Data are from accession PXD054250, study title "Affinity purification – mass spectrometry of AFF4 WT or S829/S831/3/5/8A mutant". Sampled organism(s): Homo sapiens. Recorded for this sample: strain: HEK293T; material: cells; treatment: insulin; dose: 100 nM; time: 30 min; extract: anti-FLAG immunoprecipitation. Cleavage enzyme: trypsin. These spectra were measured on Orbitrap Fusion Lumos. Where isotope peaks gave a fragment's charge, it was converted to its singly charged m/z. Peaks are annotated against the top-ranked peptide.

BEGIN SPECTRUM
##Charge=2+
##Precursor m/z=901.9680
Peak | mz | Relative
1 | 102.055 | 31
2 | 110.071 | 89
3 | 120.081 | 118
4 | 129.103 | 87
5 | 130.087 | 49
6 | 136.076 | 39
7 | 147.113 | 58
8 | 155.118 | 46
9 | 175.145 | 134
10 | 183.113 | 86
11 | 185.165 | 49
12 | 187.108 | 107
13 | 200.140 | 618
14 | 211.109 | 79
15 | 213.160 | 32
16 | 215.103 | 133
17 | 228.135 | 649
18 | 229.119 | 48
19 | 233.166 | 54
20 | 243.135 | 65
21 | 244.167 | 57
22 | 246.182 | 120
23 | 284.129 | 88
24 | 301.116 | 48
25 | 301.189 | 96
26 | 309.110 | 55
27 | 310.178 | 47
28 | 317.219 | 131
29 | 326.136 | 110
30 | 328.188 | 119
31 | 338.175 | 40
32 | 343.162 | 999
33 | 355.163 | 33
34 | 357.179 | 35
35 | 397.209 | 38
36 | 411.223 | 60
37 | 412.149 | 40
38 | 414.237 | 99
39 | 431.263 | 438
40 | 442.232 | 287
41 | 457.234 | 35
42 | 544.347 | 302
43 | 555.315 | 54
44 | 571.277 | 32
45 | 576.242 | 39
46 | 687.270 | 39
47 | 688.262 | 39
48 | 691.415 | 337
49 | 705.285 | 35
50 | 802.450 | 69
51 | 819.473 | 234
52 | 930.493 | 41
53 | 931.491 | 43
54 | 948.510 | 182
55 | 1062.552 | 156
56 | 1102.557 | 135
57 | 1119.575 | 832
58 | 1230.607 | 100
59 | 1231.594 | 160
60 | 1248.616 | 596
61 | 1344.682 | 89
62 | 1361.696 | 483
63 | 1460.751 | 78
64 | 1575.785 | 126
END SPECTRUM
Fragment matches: no ion series assigned
Proposed peptide: unidentified
Measured neutral mass: 1801.921 Da